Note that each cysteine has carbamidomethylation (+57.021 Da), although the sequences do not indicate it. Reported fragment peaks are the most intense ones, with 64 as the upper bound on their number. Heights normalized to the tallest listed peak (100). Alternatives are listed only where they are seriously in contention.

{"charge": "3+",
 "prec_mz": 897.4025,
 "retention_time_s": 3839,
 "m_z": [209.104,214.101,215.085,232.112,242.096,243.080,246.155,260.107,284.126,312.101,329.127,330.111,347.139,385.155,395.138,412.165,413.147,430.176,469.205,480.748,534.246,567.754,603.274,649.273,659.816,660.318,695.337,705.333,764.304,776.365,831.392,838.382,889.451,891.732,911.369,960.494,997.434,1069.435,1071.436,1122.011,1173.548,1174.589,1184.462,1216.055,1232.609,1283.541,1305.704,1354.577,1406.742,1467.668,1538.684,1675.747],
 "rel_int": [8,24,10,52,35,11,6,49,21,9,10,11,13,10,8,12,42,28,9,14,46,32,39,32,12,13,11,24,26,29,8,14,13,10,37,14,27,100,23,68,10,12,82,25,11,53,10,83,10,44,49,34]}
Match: QMSTPADANVHALAVDGTFDDCQAR
Posterior probability: 0.99
Modified residues: only the fixed ones; Elemental formula: C110H172N34O41S2; Calculated mass: 2689.1861 Da; Backbone bonds with an ion: 15 of 24; Source protein: Threonine synthase (Pden_4315, A1BA35); Residues: 176-200; Organism: Paracoccus denitrificans; Neutral mass: 2689.186 Da
Assignments: 246.155 -> y2, 534.246 -> y4, 649.273 -> y5, 764.304 -> y6, 911.369 -> y7, 1069.435 -> y9, 1184.462 -> y10, 1283.541 -> y11, 1354.577 -> y12, 1467.668 -> y13, 1538.684 -> y14, 1675.747 -> y15, 838.382 -> y15(2+), 1122.011 -> y21(2+), 1216.055 -> y23(2+), 260.107 -> b2, 347.139 -> b3, 242.096 -> b2-H2O, 243.080 -> b2-NH3, 329.127 -> b3-H2O, 330.111 -> b3-NH3, 430.176 -> b4-H2O, 997.434 -> b10-H2O, 567.754 -> b11-H2O(2+), 603.274 -> b12-H2O(2+), 659.816 -> b13-H2O(2+), 660.318 -> b13-NH3(2+), 695.337 -> b14-H2O(2+), 831.392 -> b17-NH3(2+), 232.112 -> a2, 891.732 -> parent-NH3(3+), 209.104 -> int(HA), 284.126 -> int(PAD), 469.205 -> int(PADAN)

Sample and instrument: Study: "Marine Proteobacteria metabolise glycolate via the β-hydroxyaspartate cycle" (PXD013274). Sample species: Paracoccus denitrificans PD1222. Recorded for this sample: strain: PD1222; material: cells; time: mid-exponential phase; extract: SDS lysate, tryptic peptides (SP3). The digest was prepared with trypsin. The mass spectrometer used for acquisition was Q Exactive.